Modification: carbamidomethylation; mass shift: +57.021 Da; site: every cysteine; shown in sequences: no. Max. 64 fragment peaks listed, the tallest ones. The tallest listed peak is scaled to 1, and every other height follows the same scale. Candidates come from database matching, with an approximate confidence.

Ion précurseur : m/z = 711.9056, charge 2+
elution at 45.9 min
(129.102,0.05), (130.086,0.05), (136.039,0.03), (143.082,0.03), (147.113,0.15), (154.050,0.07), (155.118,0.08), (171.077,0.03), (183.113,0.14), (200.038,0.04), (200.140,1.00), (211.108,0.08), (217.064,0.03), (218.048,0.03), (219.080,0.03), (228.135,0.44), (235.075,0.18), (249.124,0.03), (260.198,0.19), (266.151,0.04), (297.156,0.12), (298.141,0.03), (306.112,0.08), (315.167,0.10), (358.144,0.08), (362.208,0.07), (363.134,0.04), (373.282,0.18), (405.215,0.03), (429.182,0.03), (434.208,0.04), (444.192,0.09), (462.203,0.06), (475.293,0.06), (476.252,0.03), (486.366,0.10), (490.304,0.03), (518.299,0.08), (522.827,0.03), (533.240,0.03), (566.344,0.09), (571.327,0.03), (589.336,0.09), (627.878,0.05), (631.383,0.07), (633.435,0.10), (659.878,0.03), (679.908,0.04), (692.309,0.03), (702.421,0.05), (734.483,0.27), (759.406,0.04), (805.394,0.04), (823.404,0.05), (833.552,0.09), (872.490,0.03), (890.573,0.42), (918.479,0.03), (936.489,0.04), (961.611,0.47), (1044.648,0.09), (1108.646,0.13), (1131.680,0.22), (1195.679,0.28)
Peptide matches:
  NLSM[+15.9949]AGVTFIIIK (near certain)
Modified residues: oxidation on M4
Theoretical neutral mass: 1421.7952 Da
Precursor error: +1.0 ppm
Matched intensity: 81%
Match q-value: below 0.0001
Protein's organism: Prevotella intermedia
Measured neutral mass: 1421.797 Da
Order taken from the database: N1-L2
Marked peaks: 129.10 = y1-H2O+, 130.09 = y1-NH3+, 147.11 = y1+, 200.14 = a2+, 211.11 = b2-NH3+, 217.06 = int SM[+15.9949]-H2O, 219.08 = int M[+15.9949]A, 228.14 = b2+, 235.08 = int SM[+15.9949], 249.12 = int TF, 260.20 = y2+, 297.16 = b3-H2O+, 298.14 = b3-NH3+, 306.11 = int SM[+15.9949]A, 315.17 = b3+, 362.21 = int TFI, 363.13 = int SM[+15.9949]AG, 373.28 = y3+, 405.22 = int GVTF, 434.21 = a4+, 444.19 = b4-H2O+, 462.20 = b4+, 475.29 = int TFII, 486.37 = y4+, 533.24 = b5+, 589.34 = y11-H2O++, 633.44 = y5+, 679.91 = p-CH4SO++, 734.48 = y6+, 833.55 = y7+, 890.57 = y8+, 961.61 = y9+, 1044.65 = y10-CH4SO+, 1108.65 = y10+, 1131.68 = y11-CH4SO+, 1195.68 = y11+

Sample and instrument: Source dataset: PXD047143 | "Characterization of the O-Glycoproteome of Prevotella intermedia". Sampled organism(s): Prevotella intermedia ATCC 25611 = DSM 20706. The sample: strain: ATCC 25611. Enzymatic digestion was performed using trypsin. For these measurements the instrument was Orbitrap Fusion Lumos.